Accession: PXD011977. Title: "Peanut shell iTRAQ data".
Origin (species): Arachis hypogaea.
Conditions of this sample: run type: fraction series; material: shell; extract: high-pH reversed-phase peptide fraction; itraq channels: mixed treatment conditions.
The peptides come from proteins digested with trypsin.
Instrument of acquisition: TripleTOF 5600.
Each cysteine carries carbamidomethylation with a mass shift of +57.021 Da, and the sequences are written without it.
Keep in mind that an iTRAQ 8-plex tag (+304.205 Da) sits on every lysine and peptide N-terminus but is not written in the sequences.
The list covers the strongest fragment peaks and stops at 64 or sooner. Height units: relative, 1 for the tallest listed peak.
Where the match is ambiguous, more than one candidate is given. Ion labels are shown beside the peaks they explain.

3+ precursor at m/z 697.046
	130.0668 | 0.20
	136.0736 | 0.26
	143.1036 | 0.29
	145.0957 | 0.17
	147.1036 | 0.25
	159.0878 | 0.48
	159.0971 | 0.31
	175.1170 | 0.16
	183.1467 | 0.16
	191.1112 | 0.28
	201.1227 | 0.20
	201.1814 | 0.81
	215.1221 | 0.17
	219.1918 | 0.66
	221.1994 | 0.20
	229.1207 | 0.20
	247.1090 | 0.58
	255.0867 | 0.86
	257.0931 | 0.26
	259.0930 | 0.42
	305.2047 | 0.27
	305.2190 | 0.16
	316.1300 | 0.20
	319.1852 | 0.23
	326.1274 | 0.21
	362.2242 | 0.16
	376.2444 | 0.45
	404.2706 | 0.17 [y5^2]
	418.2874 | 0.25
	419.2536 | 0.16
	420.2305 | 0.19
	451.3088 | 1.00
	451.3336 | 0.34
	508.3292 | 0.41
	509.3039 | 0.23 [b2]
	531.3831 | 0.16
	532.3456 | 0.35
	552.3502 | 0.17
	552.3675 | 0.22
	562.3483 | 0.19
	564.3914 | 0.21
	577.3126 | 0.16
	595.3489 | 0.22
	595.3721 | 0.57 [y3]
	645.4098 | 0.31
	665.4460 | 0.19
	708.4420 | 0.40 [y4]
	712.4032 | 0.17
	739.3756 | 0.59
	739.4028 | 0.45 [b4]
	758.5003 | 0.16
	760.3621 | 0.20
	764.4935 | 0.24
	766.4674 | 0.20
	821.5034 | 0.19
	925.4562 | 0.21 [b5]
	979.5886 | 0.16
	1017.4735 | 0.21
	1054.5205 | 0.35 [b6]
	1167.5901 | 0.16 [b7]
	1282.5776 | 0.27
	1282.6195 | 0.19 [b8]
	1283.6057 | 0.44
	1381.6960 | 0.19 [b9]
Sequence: GFTEWELDVLSGK (0.99)
Modified residues: only the fixed ones; Monoisotopic mass: 2088.1353 Da; Share of listed intensity explained: 15%; Bonds covered: 8 of 12; Neutral mass: 2088.116 Da